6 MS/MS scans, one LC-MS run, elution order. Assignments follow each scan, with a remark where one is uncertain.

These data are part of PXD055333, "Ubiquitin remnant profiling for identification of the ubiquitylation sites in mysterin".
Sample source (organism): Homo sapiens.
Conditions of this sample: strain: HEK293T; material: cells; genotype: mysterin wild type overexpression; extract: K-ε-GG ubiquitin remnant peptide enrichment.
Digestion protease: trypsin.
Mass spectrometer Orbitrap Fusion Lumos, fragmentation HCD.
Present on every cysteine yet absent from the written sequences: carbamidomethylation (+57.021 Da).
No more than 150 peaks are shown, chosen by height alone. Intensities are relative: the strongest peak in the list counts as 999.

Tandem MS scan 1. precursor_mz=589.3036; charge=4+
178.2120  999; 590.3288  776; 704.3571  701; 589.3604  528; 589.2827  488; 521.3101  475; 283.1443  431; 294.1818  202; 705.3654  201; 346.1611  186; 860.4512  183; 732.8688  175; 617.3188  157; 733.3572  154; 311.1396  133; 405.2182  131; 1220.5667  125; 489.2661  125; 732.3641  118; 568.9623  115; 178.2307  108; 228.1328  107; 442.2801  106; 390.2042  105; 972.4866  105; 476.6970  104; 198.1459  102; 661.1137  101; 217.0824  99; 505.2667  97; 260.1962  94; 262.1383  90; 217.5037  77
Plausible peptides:
1) YFSEADK(gg)IKVAQGVSGAVQDK | low
2) YFSEADKIK(gg)VAQGVSGAVQDK | low
These differ only in where the modification sits.
Protein: Inosine-5'-monophosphate dehydrogenase 2 (IMPDH2, P12268)
What each peak is for the leading candidate: 228.1328 -> internal GAV | 262.1383 -> y2 | 283.1443 -> a2 | 311.1396 -> b2 | 390.2042 -> y3 | 489.2661 -> y4 | 617.3188 -> y6 | 704.3571 -> y7 | 705.3654 -> y7+i | 860.4512 -> y9

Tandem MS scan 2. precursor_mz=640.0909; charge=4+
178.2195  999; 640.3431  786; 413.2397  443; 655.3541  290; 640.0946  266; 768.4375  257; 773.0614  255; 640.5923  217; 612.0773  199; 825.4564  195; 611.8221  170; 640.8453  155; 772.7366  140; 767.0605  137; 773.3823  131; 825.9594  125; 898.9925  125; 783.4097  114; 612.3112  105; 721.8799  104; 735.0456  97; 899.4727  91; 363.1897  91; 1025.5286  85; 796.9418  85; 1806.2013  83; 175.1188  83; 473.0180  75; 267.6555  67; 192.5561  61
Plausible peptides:
1) LKEENFFGPK(gg)EEVKLETHIR | low
2) LKEENFFGPKEEVK(gg)LETHIR | low
These differ only in where the modification sits.
Protein: Insulin-like growth factor 2 mRNA-binding protein 1 (IGF2BP1, Q9NZI8)
What each peak is for the leading candidate: 175.1188 -> y1 | 611.8221 -> y19^4 | 612.0773 -> y19^4+i | 640.0946 -> p^4 | 640.3431 -> p^4+i | 640.5923 -> p^4+2i | 640.8453 -> p^4+3i | 655.3541 -> y5 | 768.4375 -> y6 | 772.7366 -> y18^3 | 796.9418 -> y12^2 | 825.4564 -> y13^2 | 825.9594 -> y13^2+i | 898.9925 -> y14^2

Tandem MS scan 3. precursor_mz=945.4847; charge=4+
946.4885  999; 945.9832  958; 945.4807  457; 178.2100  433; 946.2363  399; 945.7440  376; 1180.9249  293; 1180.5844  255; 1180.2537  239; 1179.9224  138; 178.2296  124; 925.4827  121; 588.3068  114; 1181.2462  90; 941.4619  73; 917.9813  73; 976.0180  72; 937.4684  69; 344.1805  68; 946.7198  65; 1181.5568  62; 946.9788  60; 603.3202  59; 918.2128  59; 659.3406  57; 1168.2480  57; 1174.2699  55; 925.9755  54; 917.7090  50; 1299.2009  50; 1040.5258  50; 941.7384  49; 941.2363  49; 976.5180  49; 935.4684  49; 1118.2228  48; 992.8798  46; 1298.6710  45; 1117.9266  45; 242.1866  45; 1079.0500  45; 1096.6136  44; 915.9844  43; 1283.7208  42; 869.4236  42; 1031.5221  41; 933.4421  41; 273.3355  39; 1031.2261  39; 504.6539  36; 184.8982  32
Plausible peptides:
1) LKGEMMDLQHGSLFLQTPK(gg)IVADKDYSVTANSK | very low
2) LKGEMMDLQHGSLFLQTPKIVADK(gg)DYSVTANSK | very low
These differ only in where the modification sits.
What each peak is for the leading candidate: 242.1866 -> b2 | 869.4236 -> y8 | 925.4827 -> y16^2 | 941.2363 -> p-NH3^4 | 945.4807 -> p^4 | 976.0180 -> y17^2 | 976.5180 -> y17^2+i | 1031.5221 -> y18-NH3^2 | 1179.9224 -> y31^3 | 1180.2537 -> y31^3+i | 1180.5844 -> y31^3+2i | 1180.9249 -> y31^3+3i | 1298.6710 -> y23^2

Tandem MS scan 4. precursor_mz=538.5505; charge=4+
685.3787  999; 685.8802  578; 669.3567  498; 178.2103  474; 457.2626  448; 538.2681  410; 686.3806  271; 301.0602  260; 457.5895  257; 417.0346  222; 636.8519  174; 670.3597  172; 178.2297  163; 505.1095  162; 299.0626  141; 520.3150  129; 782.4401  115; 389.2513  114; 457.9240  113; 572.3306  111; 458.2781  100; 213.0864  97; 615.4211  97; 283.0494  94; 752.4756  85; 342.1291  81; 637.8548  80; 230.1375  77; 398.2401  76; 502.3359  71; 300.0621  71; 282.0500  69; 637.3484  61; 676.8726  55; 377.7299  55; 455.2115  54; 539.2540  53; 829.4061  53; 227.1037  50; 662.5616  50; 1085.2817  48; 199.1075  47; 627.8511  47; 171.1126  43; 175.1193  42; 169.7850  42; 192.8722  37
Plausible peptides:
1) SKGLAPDLPEDLYHLIK(gg)K | high
Protein: Small ribosomal subunit protein uS15 (RPS13, P62277)
What each peak is: 171.1126 -> internal GL | 199.1075 -> b2-NH3 | 213.0864 -> internal PD | 227.1037 -> internal PE | 342.1291 -> internal PED | 389.2513 -> y2 | 455.2115 -> internal DLPE | 458.2781 -> y6^2 | 502.3359 -> y3 | 572.3306 -> y8^2 | 615.4211 -> y4 | 627.8511 -> y9-H2O^2 | 636.8519 -> y9^2 | 637.3484 -> y9^2+i | 637.8548 -> y9^2+2i | 669.3567 -> b7 | 670.3597 -> b7+i | 676.8726 -> y10-NH3^2 | 685.3787 -> y10^2 | 685.8802 -> y10^2+i | 686.3806 -> y10^2+2i | 752.4756 -> y5 | 782.4401 -> b8

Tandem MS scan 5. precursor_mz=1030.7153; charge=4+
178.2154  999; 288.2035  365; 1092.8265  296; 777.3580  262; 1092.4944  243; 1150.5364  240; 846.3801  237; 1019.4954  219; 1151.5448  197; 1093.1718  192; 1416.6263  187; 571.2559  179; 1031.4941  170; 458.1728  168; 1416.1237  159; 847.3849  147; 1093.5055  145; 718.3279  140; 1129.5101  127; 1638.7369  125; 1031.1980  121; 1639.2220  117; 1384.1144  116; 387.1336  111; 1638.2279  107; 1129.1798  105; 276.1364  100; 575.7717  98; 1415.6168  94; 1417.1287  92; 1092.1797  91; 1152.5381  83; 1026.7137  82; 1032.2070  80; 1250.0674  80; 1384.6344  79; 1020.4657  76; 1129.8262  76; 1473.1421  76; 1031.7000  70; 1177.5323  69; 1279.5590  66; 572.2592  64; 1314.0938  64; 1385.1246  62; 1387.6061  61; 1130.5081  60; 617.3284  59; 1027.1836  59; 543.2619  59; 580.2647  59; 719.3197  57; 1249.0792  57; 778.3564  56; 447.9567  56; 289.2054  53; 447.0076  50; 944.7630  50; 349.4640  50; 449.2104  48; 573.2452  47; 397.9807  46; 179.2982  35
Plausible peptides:
1) CPEALFQPSFLGM(ox)ESCGIHETTFNSIMK(gg)CDVDIR | high
What each peak is: 276.1364 -> internal FQ | 288.2035 -> y2 | 289.2054 -> y2+i | 387.1336 -> b3 | 458.1728 -> b4 | 543.2619 -> a5 | 571.2559 -> b5 | 572.2592 -> b5+i | 575.7717 -> y8^2 | 617.3284 -> y5 | 718.3279 -> b6 | 777.3580 -> y6 | 778.3564 -> y6+i | 846.3801 -> b7 | 847.3849 -> b7+i | 1019.4954 -> y7 | 1150.5364 -> y8 | 1151.5448 -> y8+i | 1152.5381 -> y8+2i | 1177.5323 -> b10 | 1249.0792 -> y20^2 | 1415.6168 -> y23^2 | 1416.1237 -> y23^2+i | 1416.6263 -> y23^2+2i | 1417.1287 -> y23^2+3i

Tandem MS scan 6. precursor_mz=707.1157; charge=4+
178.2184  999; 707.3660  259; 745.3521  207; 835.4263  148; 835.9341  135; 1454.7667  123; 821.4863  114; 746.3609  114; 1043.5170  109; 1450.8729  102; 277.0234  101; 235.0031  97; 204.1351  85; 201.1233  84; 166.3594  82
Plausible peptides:
1) KEVMQEVAQLSQFDEELYK(gg)VIGK | high
Protein: Serine--tRNA ligase, cytoplasmic (SARS1, P49591)
What each peak is: 204.1351 -> y2 | 745.3521 -> b6 | 746.3609 -> b6+i | 821.4863 -> y6 | 835.4263 -> y13^2 | 835.9341 -> y13^2+i | 1043.5170 -> b9 | 1454.7667 -> y11